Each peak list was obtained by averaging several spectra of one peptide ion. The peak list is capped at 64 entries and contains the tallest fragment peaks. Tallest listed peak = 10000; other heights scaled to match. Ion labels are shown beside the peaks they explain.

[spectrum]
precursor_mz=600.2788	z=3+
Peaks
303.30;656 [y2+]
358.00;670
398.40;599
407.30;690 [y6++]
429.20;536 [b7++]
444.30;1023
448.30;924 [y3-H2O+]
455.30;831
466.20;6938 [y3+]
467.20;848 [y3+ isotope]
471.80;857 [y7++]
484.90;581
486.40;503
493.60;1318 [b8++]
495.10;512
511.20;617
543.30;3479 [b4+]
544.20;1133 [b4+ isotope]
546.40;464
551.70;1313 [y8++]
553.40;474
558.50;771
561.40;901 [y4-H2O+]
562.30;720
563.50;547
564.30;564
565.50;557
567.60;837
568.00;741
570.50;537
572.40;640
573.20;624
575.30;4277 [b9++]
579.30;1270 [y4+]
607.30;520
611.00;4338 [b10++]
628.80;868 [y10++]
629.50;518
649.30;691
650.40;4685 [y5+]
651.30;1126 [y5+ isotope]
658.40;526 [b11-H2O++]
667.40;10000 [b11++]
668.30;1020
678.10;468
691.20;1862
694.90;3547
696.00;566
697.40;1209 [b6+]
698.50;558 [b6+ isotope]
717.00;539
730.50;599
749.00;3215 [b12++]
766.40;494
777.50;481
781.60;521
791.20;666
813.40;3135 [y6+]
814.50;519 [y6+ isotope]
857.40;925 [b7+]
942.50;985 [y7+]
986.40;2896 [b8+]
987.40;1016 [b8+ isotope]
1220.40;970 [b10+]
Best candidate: HIYEPGC(+57.02)EYAIYQR
Confidence: 0.99
Could also be: nothing close
Formula: C81H115N21O24S
Protein's organism: Escherichia coli
Order taken from the database: H1-E4, P5-G6, Q13-R14

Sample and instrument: Species of origin: Escherichia coli. Peptide fragmentation: CID. The fragment scans are low resolution (about ±0.5 m/z).